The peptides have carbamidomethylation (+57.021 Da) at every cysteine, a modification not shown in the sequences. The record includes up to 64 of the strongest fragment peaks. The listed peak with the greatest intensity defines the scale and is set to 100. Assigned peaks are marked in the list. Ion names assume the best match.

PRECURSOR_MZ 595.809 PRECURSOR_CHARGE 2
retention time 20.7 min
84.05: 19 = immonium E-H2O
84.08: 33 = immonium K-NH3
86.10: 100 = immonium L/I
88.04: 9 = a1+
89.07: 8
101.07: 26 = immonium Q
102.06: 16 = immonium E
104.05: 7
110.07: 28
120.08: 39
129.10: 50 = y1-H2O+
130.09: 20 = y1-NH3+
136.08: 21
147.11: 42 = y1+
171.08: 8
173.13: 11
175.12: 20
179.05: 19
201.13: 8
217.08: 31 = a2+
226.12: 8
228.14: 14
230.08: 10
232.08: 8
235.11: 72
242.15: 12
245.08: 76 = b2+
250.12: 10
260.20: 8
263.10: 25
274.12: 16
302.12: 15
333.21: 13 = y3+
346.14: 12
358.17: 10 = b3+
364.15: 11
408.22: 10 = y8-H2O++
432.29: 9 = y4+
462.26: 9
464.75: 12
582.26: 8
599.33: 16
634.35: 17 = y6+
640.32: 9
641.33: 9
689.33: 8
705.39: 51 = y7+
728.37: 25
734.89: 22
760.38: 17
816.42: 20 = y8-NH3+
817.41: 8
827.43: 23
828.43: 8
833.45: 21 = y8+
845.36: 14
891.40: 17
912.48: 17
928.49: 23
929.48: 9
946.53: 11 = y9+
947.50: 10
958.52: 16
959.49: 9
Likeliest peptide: DELQASDVSVK (99%)
Modifications: none; Chemical formula: C49H83N13O21; Monoisotopic mass: 1189.5826 Da; Bond coverage: 7 of 10; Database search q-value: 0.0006; Protein match: Nucleoprotein TPR (TPR, P12270); Organism: Homo sapiens; Measured neutral mass: 1189.603 Da; Specificity: one end was not made by the enzyme

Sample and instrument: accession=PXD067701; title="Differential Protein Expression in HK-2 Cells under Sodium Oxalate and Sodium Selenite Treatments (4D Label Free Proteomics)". Organism(s): Homo sapiens. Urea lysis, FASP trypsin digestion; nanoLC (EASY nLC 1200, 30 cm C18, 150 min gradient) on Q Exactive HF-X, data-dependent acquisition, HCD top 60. Recorded for this sample: strain: HK-2; material: cells. Protein cleavage by trypsin. Tandem mass spectra were obtained by HCD.